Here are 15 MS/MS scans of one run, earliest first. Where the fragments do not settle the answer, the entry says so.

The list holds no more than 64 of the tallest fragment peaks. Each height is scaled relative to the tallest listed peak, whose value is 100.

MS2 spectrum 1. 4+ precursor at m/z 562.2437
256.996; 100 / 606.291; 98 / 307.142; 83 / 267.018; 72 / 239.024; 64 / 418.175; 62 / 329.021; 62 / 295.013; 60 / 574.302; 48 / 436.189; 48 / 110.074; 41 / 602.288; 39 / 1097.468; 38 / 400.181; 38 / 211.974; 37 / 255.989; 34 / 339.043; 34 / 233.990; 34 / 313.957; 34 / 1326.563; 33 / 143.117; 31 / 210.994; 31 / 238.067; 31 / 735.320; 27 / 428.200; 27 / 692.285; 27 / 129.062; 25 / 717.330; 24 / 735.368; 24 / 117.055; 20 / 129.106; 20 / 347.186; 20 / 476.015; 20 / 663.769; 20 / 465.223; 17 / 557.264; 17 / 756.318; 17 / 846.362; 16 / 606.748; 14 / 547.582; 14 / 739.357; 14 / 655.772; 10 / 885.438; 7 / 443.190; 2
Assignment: RGGHGHHDEGGNDGQEGIEC[+57.0215]K - 0.90
PTMs: carbamidomethylation on C20; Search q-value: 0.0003; Measured neutral mass: 2244.946 Da
What each peak is:
immonium H 110.074
y2 307.142
y3-H2O 418.175
y3 436.189
b5 465.223
b6 602.288
y5 606.291
b13^2 663.769
b14^2 692.285
y6-H2O 717.330
y6 735.320
b7 739.357
b15^2 756.318
y7-NH3 846.362
b11 1097.468

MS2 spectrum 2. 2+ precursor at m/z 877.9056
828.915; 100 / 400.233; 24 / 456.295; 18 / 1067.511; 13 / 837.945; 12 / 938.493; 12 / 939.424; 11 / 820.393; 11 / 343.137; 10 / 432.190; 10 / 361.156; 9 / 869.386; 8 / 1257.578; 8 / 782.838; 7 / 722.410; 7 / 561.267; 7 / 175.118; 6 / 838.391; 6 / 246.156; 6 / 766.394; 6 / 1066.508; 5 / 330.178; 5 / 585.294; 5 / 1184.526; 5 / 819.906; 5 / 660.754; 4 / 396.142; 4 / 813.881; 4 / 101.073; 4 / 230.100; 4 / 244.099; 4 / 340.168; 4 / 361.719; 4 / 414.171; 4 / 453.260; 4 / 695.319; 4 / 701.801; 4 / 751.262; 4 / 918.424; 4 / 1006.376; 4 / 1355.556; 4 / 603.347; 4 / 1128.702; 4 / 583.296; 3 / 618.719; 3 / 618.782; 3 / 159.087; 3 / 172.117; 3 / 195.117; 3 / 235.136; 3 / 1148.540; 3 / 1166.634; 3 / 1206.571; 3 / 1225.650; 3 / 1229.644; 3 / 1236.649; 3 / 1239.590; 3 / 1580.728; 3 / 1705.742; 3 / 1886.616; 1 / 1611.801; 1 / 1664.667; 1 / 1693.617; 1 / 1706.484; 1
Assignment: SSWAFLNEPRS[+79.9663]PQR - 0.90
PTMs: phosphorylation on S11; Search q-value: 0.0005; Measured neutral mass: 1753.797 Da
What each peak is:
immonium Q 101.073
y1 175.118
b3-H2O 343.137
b3 361.156
y3 400.233
b4-H2O 414.171
b4 432.190
y6-H3PO4 722.410
y6 820.393
p-H3PO4^2 828.915
p-NH3^2 869.386
y10-H3PO4 1225.650
b11-H3PO4 1257.578
b11 1355.556
y12 1580.728

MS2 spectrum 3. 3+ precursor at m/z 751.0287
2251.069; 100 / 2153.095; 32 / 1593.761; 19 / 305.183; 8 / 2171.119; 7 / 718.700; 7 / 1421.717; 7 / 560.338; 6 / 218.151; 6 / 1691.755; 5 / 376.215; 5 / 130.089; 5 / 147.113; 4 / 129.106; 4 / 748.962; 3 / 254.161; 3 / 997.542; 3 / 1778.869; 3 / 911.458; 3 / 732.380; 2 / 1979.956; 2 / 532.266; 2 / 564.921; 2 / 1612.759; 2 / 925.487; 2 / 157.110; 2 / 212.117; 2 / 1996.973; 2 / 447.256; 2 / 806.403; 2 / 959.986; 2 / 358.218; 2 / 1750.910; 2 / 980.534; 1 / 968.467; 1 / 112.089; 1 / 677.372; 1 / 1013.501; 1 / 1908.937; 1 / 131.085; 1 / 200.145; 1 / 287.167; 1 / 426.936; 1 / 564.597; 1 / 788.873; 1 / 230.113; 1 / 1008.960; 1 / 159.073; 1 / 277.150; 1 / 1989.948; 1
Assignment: RPPPQQHRPSGGGS[+79.9663]GDLAASAK - 0.50 / RPPPQQHRPS[+79.9663]GGGSGDLAASAK - 0.50
The peaks do not settle the modification site.
Measured neutral mass: 2250.064 Da
What each peak is for the first candidate:
y1 147.113
y2 218.151
int AAS 230.113
b2 254.161
y3-H2O 287.167
y3 305.183
y4 376.215
y5 447.256
y6 560.338
y8 732.380
b15^2 788.873
b20-H3PO4^2 968.467
b8-NH3 980.534
b8 997.542
b20-NH3^2 1008.960
b14-H3PO4 1421.717
b16-H3PO4 1593.761
b16 1691.755
y21-H3PO4 1996.973
p 2251.069

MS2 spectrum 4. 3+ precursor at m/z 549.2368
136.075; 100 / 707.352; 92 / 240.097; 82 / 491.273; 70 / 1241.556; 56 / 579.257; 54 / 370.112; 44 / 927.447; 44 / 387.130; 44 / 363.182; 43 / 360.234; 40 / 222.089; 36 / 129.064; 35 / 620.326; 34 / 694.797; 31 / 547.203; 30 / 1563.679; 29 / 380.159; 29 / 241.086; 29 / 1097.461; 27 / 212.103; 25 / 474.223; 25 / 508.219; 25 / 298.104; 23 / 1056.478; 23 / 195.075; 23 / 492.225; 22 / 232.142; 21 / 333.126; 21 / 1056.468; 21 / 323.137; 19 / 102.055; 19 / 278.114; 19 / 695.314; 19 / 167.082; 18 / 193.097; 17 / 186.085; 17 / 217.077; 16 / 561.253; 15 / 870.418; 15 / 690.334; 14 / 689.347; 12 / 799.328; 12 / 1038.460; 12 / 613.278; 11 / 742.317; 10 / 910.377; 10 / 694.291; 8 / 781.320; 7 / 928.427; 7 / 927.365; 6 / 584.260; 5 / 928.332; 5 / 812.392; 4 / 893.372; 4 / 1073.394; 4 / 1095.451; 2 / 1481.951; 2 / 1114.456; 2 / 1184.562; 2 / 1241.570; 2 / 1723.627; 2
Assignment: EQM[+15.9949]GQEGYSEMGRK - 0.99
PTMs: oxidation on M3; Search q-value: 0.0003; Measured neutral mass: 1644.689 Da
What each peak is:
a1 102.055
immonium Y 136.075
b2-H2O 240.097
b2-NH3 241.086
y3 360.234
b3-H2O 387.130
y4 491.273
y10-NH3^2 584.260
y5 620.326
y6-H2O 689.347
y6-NH3 690.334
y12^2 694.797
y6 707.352
y7 870.418
y8 927.447
y9-H2O 1038.460
y9 1056.478
y11 1241.556

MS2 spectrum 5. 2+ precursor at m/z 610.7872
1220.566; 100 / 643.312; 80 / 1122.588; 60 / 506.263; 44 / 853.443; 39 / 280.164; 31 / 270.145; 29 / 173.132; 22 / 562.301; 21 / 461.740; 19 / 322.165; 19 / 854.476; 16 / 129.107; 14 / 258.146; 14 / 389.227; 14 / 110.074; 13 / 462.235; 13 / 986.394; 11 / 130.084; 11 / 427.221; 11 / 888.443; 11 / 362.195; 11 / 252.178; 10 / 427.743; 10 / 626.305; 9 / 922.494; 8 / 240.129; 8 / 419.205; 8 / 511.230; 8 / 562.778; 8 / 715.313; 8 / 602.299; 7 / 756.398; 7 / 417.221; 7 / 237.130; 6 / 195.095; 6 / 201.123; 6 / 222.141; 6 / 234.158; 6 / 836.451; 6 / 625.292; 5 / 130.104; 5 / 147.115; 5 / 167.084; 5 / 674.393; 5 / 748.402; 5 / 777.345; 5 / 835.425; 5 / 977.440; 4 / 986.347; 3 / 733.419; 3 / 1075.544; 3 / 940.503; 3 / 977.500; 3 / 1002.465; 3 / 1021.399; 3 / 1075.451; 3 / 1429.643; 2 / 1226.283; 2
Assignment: SLS[+79.9663]PLHGSSQK - 0.99
PTMs: phosphorylation on S3; Measured neutral mass: 1219.560 Da
What each peak is:
immonium H 110.074
y1-NH3 130.084
y1 147.115
a2 173.132
b2 201.123
y2-NH3 258.146
b3-H3PO4 270.145
y6^2 322.165
y9-H3PO4^2 461.740
y5 506.263
y6 643.312
b6 715.313
y7 756.398
y8 853.443
p 1220.566

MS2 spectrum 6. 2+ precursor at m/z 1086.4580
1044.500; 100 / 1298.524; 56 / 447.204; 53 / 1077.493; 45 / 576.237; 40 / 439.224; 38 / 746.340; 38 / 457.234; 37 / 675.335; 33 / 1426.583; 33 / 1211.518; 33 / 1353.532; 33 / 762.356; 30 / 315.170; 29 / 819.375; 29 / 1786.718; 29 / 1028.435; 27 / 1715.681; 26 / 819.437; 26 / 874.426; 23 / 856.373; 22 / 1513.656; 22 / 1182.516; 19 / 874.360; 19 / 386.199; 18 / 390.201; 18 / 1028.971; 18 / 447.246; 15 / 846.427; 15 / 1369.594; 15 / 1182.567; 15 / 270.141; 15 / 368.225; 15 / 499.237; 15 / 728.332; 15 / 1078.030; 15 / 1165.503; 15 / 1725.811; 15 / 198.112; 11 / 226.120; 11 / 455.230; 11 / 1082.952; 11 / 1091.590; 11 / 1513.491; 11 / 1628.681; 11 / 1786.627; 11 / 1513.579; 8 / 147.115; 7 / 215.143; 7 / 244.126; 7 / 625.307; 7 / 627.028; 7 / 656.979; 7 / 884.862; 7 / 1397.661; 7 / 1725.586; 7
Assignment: ATAAAASDSGASS[+79.9663]PQGSVEGGGEK - 0.90 / ATAAAASDSGAS[+79.9663]SPQGSVEGGGEK - 0.05
The peaks do not settle the modification site.
PTMs: phosphorylation on S13; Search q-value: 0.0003; Measured neutral mass: 2170.901 Da
What each peak is for the first candidate:
y1 147.115
b3-H2O 226.120
b3 244.126
b4 315.170
b5 386.199
y4 390.201
b6-H2O 439.224
b6 457.234
y7 675.335
b9-H2O 728.332
b9 746.340
y8 762.356
y9 819.375
b11-H2O 856.373
y19-H2O^2 884.862
y11 1044.500
y12 1211.518
y13 1298.524
b15 1353.532
y15 1426.583
y18 1715.681
y19 1786.718

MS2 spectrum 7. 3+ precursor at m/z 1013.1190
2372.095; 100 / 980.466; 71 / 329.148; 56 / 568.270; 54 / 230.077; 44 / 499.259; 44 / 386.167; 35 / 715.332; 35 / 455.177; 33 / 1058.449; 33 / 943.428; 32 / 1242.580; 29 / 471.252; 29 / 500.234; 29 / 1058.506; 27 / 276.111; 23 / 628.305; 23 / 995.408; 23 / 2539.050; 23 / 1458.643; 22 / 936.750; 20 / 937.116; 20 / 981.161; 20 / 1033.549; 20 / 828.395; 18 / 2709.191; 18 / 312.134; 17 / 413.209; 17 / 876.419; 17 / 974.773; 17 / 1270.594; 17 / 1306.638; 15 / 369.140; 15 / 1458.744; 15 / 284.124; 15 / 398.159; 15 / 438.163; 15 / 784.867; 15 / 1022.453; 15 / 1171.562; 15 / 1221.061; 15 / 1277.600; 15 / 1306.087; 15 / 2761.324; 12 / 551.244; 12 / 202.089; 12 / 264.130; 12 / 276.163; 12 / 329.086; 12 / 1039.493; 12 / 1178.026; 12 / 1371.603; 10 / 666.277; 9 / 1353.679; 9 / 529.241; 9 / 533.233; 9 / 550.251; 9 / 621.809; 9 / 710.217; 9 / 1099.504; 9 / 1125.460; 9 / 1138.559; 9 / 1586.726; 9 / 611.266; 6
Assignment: NDVGLS[+79.9663]PPNYSAGVQSEALDDLSQSHEK - 0.90 / NDVGLSPPNYS[+79.9663]AGVQSEALDDLSQSHEK - 0.05
The peaks do not settle the modification site.
PTMs: phosphorylation on S6; Measured neutral mass: 3036.335 Da
What each peak is for the first candidate:
b2 230.077
b3 329.148
b4-NH3 369.140
b4 386.167
y3 413.209
a5 471.252
b5 499.259
int PNYSA 533.233
b6-H3PO4 568.270
y5-NH3 611.266
y11^2 621.809
y5 628.305
y6 715.332
y14-H2O^2 784.867
b9-H3PO4 876.419
p-H3PO4^3 980.466
b10-H3PO4 1039.493
y10 1171.562
y22-NH3^2 1178.026
y23-H3PO4^2 1221.061
y11 1242.580
y24-H3PO4^2 1277.600
y13 1458.643
y14 1586.726
y22 2372.095
y23 2539.050
y25 2709.191

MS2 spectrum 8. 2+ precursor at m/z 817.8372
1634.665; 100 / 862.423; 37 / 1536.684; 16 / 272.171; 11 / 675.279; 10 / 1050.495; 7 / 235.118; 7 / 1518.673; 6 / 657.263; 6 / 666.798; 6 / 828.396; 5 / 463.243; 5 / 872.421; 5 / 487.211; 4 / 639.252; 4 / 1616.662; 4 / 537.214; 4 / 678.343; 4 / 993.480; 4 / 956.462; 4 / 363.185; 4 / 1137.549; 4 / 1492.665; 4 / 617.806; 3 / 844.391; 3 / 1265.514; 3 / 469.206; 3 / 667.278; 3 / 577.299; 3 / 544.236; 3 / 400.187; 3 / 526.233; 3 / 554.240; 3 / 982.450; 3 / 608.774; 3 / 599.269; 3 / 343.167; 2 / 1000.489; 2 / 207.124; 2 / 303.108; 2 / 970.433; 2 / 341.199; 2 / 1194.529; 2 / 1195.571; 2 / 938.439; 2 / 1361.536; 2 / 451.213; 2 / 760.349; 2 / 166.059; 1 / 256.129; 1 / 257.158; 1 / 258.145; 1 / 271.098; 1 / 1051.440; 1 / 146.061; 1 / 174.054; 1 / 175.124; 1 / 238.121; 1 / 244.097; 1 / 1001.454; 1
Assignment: SSVS[+79.9663]GSGMPSTNSTQK - 0.90
PTMs: phosphorylation on S4; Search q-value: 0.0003; Measured neutral mass: 1633.660 Da
What each peak is:
b3-H2O 256.129
y2-NH3 258.145
b4-H3PO4 343.167
b5-H3PO4 400.187
y4 463.243
b6-H3PO4 487.211
b7-H3PO4 544.236
y5 577.299
b8-H3PO4 675.279
y6 678.343
y8 862.423
y9 993.480
y10 1050.495
y12 1194.529
y13 1361.536
p 1634.665

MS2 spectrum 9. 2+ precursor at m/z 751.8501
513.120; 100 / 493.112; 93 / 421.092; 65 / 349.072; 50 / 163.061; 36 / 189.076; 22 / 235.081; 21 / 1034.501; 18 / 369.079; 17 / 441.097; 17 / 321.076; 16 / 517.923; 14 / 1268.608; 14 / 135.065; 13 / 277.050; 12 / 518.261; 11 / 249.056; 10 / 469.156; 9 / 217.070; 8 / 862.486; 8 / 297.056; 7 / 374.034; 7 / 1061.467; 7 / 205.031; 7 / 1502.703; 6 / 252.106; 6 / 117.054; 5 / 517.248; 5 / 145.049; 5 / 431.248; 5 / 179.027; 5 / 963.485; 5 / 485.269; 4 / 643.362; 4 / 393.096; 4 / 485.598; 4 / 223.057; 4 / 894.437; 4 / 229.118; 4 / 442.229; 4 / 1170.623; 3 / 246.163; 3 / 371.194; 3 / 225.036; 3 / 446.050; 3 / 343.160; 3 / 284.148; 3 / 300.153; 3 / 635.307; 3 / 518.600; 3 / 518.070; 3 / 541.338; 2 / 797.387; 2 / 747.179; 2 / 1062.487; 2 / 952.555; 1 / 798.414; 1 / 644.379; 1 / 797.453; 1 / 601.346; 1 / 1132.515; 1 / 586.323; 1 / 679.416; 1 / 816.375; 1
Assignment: VEAAAPS[+79.9663]PGPANDVK - 0.90
PTMs: phosphorylation on S7; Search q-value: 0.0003; Measured neutral mass: 1501.686 Da
What each peak is:
b2 229.118
b3 300.153
b4 371.194
b5 442.229
y10-H3PO4 963.485
y10 1061.467
y11 1132.515

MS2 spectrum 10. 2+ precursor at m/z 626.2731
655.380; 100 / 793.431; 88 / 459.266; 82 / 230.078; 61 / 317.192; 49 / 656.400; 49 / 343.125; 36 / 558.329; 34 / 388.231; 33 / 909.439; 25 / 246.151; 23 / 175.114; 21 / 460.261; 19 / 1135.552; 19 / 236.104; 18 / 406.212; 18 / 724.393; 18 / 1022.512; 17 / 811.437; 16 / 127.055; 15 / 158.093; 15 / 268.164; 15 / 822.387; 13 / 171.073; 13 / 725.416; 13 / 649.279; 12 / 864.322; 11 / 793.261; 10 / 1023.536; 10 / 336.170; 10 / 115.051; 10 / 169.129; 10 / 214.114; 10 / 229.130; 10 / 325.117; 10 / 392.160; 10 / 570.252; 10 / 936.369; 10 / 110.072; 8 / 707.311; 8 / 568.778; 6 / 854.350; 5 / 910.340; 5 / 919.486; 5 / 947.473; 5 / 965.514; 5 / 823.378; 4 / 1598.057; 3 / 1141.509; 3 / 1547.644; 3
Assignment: [+42.0106]-AGGDSS[+79.9663]PVAAAAR - 0.95
PTMs: acetylation on the N-terminus and phosphorylation on S6; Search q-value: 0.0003; Measured neutral mass: 1250.532 Da
What each peak is:
int GG 115.051
y1-NH3 158.093
y2-NH3 229.130
int GGD 230.078
int PVA 268.164
y3 317.192
b4-H2O 325.117
b4 343.125
y4 388.231
y5 459.266
y6 558.329
y7 655.380
b8 793.261
y9-H3PO4 811.437
y8 822.387
b9 864.322

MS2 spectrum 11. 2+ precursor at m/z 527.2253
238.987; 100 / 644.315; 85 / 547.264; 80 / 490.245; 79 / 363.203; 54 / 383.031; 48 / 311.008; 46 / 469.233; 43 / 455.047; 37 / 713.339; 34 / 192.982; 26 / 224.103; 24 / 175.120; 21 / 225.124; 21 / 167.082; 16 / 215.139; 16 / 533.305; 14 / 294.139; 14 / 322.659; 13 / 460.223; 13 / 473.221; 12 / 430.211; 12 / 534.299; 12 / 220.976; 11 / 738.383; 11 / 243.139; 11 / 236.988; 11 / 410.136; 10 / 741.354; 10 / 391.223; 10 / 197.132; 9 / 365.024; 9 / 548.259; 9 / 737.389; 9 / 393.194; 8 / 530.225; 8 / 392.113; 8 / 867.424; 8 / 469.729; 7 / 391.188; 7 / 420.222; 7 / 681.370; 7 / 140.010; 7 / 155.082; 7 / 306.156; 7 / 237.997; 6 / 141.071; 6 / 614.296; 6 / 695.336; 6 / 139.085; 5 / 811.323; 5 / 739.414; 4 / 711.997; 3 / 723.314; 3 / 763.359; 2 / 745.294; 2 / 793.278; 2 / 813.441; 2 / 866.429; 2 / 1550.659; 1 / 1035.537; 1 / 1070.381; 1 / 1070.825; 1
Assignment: ELS[+79.9663]PGPSMR - 0.99
PTMs: phosphorylation on S3; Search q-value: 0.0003; Measured neutral mass: 1052.436 Da
What each peak is:
y1 175.120
a2 215.139
b2-H2O 225.124
b2 243.139
y2 306.156
y6^2 322.659
y3 393.194
b3 410.136
y4-NH3 473.221
y4 490.245
y5 547.264
y6 644.315
y7-H3PO4 713.339
y7 811.323

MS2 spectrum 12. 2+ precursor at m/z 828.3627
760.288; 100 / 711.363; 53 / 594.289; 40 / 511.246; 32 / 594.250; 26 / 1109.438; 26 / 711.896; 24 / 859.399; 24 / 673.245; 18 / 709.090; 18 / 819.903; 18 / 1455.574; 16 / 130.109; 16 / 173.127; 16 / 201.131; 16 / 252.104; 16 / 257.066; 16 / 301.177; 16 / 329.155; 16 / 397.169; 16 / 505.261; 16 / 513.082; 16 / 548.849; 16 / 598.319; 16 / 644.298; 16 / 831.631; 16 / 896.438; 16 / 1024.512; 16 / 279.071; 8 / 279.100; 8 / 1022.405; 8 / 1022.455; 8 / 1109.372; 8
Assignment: SIASSTSYVSNSSS[+79.9663]AK - 0.35 / SIASSTSYVSNSS[+79.9663]SAK - 0.25 / SIASSTSYVSNS[+79.9663]SSAK - 0.20 / SIASSTSY[+79.9663]VSNSSSAK - 0.05
The peaks do not settle the modification site.
Measured neutral mass: 1654.711 Da
What each peak is for the first candidate:
a2 173.127
y6 673.245
y7 760.288
b9 896.438
y9 1022.405
y10 1109.438
y14 1455.574

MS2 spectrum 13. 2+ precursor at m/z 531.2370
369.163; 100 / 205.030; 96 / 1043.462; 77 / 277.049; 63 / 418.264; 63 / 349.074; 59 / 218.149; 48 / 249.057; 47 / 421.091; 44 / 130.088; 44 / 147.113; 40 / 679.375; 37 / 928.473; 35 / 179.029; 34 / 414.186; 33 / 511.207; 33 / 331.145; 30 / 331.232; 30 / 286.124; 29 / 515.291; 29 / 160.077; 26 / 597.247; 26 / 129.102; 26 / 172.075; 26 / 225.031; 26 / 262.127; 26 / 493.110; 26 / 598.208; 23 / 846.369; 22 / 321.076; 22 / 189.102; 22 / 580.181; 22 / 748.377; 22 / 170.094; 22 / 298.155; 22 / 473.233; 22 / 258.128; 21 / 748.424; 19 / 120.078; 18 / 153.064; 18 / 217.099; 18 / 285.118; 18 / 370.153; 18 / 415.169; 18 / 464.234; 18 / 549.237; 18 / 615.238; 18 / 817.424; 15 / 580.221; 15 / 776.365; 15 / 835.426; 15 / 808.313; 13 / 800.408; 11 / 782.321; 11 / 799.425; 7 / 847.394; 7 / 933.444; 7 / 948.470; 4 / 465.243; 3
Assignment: QSS[+79.9663]FNSLAK - 0.75 / QS[+79.9663]SFNSLAK - 0.25
The peaks do not settle the modification site.
Measured neutral mass: 1060.459 Da
What each peak is for the first candidate:
immonium F 120.078
y1-H2O 129.102
y1-NH3 130.088
y1 147.113
y2 218.149
b3-H3PO4 285.118
y3 331.232
y4 418.264
y6 679.375
y8-H3PO4 835.426
y7 846.369

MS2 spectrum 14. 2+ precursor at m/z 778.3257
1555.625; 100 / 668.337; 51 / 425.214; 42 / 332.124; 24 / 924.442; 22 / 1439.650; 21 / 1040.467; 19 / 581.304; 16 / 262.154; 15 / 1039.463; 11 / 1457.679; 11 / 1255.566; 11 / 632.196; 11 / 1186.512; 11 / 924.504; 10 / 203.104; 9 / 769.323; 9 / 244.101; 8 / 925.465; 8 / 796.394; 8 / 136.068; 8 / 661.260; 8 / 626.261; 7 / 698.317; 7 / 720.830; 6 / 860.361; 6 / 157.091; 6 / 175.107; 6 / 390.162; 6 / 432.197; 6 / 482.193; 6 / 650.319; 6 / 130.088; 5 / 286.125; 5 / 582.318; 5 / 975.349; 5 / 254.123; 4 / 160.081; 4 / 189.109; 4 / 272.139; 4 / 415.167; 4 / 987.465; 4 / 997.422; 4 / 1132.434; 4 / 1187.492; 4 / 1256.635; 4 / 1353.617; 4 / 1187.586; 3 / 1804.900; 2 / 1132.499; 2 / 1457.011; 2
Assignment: TTS[+79.9663]FDQQSGVYSR - 0.95
PTMs: phosphorylation on S3; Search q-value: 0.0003; Measured neutral mass: 1554.637 Da
What each peak is:
a2 175.107
b2 203.104
y2 262.154
y3 425.214
y5 581.304
b5 632.196
y6-H2O 650.319
y6 668.337
p-H2O^2 769.323
y7 796.394
y8 924.442
b8 975.349
y9 1039.463
y11-H3PO4 1255.566

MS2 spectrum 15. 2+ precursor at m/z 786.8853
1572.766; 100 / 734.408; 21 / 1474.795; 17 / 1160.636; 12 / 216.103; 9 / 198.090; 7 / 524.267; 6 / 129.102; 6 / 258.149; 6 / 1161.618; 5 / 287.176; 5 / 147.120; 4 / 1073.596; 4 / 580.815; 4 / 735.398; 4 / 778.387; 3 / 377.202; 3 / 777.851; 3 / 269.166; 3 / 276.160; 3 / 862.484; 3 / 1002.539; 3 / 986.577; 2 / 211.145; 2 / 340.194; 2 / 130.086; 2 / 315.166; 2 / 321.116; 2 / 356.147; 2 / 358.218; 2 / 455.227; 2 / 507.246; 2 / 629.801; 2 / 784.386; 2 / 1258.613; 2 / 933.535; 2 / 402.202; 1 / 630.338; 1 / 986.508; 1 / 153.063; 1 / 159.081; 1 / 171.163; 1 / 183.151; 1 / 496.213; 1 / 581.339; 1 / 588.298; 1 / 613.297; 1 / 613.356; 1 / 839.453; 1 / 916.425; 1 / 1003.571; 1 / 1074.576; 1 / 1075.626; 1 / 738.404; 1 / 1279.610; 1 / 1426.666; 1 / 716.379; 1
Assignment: GSAVSAS[+79.9663]AKPLFTEK - 0.75 / GSAVS[+79.9663]ASAKPLFTEK - 0.25
The peaks do not settle the modification site.
Measured neutral mass: 1571.756 Da
What each peak is for the first candidate:
y1-H2O 129.102
y1-NH3 130.086
b3-H2O 198.090
y2-H2O 258.149
y2 276.160
b4 315.166
y3 377.202
b5 402.202
b6-H2O 455.227
y4-NH3 507.246
y4 524.267
y11-H3PO4^2 580.815
b8-H3PO4 613.297
y11^2 629.801
y6 734.408
p-NH3^2 778.387
y8 933.535
y10-H3PO4 1073.596
y11-H3PO4 1160.636
y11 1258.613
b13-H2O 1279.610
b14 1426.666
p 1572.766

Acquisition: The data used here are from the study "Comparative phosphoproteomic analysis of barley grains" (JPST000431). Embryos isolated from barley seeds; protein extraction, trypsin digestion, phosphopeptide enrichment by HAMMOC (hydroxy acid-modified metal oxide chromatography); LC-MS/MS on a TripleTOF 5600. Proteolysis was carried out with trypsin. Tandem mass spectra were obtained on TripleTOF 5600.